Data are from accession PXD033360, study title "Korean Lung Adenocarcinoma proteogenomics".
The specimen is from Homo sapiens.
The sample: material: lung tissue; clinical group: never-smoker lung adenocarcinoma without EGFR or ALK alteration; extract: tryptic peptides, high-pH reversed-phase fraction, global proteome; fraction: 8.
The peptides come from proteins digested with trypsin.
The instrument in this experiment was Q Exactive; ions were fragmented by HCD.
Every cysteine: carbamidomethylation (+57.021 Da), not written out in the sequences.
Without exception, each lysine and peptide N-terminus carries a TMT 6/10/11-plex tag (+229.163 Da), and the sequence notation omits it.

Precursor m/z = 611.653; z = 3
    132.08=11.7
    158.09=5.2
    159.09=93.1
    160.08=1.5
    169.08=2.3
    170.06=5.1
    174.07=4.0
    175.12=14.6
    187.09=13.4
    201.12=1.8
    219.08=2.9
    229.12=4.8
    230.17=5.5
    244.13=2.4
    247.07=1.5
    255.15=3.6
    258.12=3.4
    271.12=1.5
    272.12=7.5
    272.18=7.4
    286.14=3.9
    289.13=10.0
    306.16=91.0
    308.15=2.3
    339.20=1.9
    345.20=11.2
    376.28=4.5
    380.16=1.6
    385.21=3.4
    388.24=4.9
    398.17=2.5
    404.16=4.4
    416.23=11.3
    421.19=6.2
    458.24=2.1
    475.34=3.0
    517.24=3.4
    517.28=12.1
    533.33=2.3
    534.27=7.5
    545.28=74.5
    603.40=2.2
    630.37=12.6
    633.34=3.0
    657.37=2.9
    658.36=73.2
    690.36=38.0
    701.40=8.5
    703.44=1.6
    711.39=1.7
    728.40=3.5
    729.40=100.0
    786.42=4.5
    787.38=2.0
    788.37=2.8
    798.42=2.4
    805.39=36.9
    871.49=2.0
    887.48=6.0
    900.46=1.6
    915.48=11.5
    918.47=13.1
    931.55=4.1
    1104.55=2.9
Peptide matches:
#1 DAELAWIDGVLDMR: secure, 99%
Modified residues: only the fixed ones
Theoretical neutral mass: 1831.9341 Da
Explained intensity: 88%
Backbone bonds with an ion: 13 of 13
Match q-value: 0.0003
Organism: Homo sapiens
Neutral mass: 1831.937 Da
Stretches of unproven order: none
Assigned peaks:
158.09,y1-NH3+
159.09,W immonium
175.12,y1+
201.12,internal ID-CO
219.08,internal DM-CO
229.12,internal ID
230.17,intact tag
247.07,internal DM
258.12,internal AW
272.12,internal DGV
286.14,internal IDG
289.13,y2-NH3+
306.16,y2+
345.20,b1+
385.21,internal AELA
388.24,a2+
404.16,y3-NH3+
416.23,b2+
421.19,y3+
517.24,y4-NH3+
517.28,a3+
534.27,y4+
545.28,b3+
630.37,a4+
633.34,y5+
658.36,b4+
690.36,y6+
701.40,a5+
711.39,b5-H2O+
729.40,b5+
787.38,y7-H2O+
788.37,y7-NH3+
805.39,y7+
887.48,a6+
900.46,y8-H2O+
915.48,b6+
918.47,y8+
1104.55,y9+